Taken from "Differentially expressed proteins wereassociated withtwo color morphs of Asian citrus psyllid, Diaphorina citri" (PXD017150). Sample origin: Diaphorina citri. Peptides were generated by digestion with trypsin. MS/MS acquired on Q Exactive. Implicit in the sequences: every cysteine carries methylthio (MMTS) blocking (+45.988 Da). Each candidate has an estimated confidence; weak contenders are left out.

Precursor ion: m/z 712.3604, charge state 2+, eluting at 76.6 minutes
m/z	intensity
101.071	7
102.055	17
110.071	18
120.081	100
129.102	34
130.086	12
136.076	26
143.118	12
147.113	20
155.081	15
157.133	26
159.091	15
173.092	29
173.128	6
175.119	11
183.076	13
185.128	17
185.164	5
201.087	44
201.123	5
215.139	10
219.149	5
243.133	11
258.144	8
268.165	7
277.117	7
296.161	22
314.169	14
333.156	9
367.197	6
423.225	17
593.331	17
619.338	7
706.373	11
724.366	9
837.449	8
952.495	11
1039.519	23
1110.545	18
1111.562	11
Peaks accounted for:
mz,ion
147.113,y1+
423.225,y3+
593.331,y5+
724.366,y6+
837.449,y7+
952.495,y8+
1039.519,y9+
1110.545,y10+
201.087,b2+
314.169,b3+
129.102,y1-H2O+
130.086,y1-NH3+
258.144,y2-H2O+
706.373,y6-H2O+
183.076,b2-H2O+
296.161,b3-H2O+
367.197,b4-H2O+
102.055,a1+
173.092,a2+
157.133,internal AL-CO
185.128,internal AL
277.117,internal FE
120.081,F immonium
Peptide candidates:
1) EALASDLMGLFEK (confident, 99%)
Mass error: -0.2 ppm; Explained intensity: 73%; Bonds covered: 9 of 12; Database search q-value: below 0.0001; Protein's organism: Diaphorina citri; Order taken from the database: E1-A2, G9-L10, F11-E12